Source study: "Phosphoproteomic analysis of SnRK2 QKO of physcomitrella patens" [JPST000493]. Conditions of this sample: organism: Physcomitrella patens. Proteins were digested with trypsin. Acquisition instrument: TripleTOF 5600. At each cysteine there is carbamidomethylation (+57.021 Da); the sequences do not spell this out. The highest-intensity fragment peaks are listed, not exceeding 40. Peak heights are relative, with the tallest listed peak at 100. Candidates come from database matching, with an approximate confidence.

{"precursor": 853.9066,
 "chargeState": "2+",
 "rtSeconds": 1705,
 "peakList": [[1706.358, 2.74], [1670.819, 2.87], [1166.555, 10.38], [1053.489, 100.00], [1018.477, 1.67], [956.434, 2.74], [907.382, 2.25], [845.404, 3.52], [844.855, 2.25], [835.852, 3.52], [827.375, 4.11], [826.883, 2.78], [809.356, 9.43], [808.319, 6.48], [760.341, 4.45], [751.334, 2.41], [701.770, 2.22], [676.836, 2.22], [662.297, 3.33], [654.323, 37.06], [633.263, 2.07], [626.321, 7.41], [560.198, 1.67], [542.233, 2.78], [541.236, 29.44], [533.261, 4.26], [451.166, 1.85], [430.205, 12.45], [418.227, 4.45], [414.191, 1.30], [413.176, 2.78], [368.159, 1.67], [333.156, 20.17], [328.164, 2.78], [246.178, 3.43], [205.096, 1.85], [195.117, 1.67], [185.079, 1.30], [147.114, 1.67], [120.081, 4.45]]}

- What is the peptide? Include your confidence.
  - (pyro)-QPFGQIPFFEDGDVK, 99%

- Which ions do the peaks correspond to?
  120.081	immonium F
147.114	y1
205.096	internal FG
246.178	y2
328.164	a3
333.156	internal FGQ
413.176	b4
418.227	y4
430.205	internal PFGQ
533.261	y5
541.236	b5
654.323	b6
662.297	y6
809.356	y7
845.404	prec-NH3 2+
956.434	y8
1053.489	y9
1166.555	y10

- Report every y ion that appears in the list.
  y1, y2, y4, y5, y6, y7, y8, y9 and y10.

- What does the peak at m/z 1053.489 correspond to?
  Ion: y9. m/z: 1053.489. Corresponds to the last 9 residues (PFFEDGDVK), charge 1+.